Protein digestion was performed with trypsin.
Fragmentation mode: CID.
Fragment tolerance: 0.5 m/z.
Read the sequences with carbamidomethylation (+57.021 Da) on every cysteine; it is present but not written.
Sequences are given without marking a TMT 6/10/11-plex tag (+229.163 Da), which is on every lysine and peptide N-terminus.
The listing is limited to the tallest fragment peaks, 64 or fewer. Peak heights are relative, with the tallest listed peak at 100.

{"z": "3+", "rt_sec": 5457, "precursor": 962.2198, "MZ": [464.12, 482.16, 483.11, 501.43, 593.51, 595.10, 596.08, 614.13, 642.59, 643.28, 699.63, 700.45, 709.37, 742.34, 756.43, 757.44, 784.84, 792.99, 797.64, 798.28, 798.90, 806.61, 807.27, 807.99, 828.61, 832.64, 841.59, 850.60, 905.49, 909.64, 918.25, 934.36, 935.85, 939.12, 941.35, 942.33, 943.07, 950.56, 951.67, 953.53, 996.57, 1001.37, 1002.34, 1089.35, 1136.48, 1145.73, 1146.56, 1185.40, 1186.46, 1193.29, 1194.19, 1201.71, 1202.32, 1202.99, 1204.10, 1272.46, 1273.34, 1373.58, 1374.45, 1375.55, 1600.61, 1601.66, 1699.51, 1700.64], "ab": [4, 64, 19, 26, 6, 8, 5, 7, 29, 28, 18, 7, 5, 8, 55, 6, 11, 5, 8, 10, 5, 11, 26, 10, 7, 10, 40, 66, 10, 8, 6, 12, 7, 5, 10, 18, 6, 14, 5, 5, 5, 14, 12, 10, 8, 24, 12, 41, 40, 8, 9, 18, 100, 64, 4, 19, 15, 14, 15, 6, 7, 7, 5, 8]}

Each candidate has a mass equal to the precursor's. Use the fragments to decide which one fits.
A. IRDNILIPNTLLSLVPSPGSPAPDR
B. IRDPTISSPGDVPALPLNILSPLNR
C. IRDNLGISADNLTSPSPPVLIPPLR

Answer: C

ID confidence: very strong
Annotation:
y4-H2O 464.12
y4 482.16
y4 isotope 483.11
y9++ 501.43
y5 595.10
b3 614.13
b10++ 642.59
b11++ 699.63
b12++ 756.43
b13-H2O++ 797.64
b13++ 806.61
y7 807.27
b14++ 850.60
b16++ 942.33
y9 1001.37
b19++ 1089.35
b20++ 1145.73
y11 1185.40
b21++ 1202.32
y12 1272.46
y12 isotope 1273.34
y13 1373.58
y15 1600.61
y15 isotope 1601.66
b14 1699.51